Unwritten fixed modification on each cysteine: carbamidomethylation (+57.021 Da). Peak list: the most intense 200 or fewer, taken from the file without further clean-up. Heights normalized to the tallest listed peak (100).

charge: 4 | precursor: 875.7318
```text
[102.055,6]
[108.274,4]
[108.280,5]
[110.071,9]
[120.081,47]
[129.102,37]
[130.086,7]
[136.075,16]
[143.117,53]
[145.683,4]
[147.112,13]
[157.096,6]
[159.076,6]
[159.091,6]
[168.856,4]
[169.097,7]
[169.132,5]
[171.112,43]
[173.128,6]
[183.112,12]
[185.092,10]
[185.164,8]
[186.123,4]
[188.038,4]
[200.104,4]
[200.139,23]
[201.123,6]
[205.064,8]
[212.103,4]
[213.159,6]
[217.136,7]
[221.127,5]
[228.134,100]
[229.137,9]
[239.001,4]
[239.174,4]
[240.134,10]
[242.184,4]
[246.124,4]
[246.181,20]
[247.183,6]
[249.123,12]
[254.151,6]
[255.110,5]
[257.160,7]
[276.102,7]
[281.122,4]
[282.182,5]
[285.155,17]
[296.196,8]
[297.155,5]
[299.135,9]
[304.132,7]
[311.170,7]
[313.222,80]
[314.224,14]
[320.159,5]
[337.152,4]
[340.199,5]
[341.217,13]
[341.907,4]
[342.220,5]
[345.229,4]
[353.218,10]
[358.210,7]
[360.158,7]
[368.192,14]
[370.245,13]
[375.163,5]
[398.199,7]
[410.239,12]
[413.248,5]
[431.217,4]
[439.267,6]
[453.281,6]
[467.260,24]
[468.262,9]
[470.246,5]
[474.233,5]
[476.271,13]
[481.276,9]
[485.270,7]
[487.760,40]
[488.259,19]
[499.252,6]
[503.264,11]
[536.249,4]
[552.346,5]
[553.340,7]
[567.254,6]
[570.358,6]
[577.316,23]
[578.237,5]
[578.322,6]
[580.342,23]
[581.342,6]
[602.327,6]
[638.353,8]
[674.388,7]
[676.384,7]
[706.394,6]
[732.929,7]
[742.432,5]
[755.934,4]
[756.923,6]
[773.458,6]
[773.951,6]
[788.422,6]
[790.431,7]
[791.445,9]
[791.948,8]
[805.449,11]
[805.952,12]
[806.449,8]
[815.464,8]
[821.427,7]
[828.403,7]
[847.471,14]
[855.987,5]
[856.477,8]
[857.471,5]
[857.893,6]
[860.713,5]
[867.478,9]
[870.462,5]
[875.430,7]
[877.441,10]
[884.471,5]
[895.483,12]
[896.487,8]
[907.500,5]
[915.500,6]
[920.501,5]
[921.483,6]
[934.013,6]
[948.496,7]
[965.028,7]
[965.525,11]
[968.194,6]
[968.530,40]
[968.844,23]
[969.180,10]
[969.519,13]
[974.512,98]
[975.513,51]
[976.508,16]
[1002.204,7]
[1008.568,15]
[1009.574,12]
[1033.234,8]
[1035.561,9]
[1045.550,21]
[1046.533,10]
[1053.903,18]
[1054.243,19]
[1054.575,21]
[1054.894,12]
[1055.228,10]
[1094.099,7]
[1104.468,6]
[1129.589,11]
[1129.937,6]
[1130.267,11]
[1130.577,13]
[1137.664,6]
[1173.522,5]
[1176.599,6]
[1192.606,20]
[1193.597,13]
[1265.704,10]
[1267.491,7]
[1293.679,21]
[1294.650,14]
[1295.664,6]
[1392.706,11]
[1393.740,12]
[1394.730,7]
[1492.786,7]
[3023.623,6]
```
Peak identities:
147.112 y1 +K
246.181 y2 +V
476.271 y4 +TE
577.316 y5 +T
676.384 y6 +V
790.431 y7 +N
974.512 y9 +PS
487.760 y9++
1045.550 y10 +A
1192.606 y11 +F
968.194 y28+++
1053.903 y31+++ +GTV
171.112 b2 +IG
228.134 b3 +G
341.217 b4 +I
129.102 y1-H2O
130.086 y1-NH3
481.276 b6-H2O
580.342 b7-H2O
143.117 a2
200.139 a3
313.222 a4
157.096 int VG
159.076 int GT
169.097 int AP
173.128 int TV-CO
183.112 int TV-H2O
185.092 int PS
185.164 int VI-CO
201.123 int TV
205.064 int GM(ox)
213.159 int VI
221.127 int TF-CO
242.184 int IK
249.123 int TF
254.151 int PVG
257.160 int KAG
276.102 int AGM(ox)
281.122 int PSN-H2O
285.155 int GGIG
296.196 int VPV
299.135 int PSN
304.132 int GM(ox)V
320.159 int TFA
353.218 int VPVG
370.245 int IKAG
398.199 int PSNV
499.252 int PSNVT
102.055 E immonium
120.081 F immonium
229.137 b3 iso1
247.183 y2 iso1
314.224 a4 iso1
342.220 b4 iso1
488.259 y9++ iso1
578.322 y5 iso1
581.342 b7-H2O iso1
975.513 y9 iso1
1054.243 y31+++ iso1
1054.575 y31+++ iso2
Proposed peptides: {"IGGIGTVPVGRVETGVIKAGM(ox)VVTFAPSNVTTEVK": 0.90}
Calculated monoisotopic mass: 3498.9120 Da
Explained intensity: 53%
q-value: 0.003
Neutral mass: 3498.898 Da
Residues the ladder does not order: I1-G2, G5-V7, P8-T24, P27-S28, T32-E33

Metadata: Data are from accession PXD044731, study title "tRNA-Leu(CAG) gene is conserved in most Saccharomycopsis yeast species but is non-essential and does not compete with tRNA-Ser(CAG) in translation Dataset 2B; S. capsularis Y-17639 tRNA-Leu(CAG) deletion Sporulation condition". The sample is from Saccharomycopsis capsularis. Cells scraped from YM agar after 24 days; Preomics iST lysis, LysC/trypsin digestion, optional iST fractionation; C18 nanoLC (60 or 180 min gradient) on Q Exactive, data-dependent top-12 HCD. Sample details: strain: NRRL Y-17639; genotype: tRNA-Leu(CAG) deletion; material: cells; treatment: sporulation condition; medium: YM agar; time: 24 days at 25 °C. The enzyme used for digestion was trypsin. Instrument used: Q Exactive. Fragmentation used: HCD.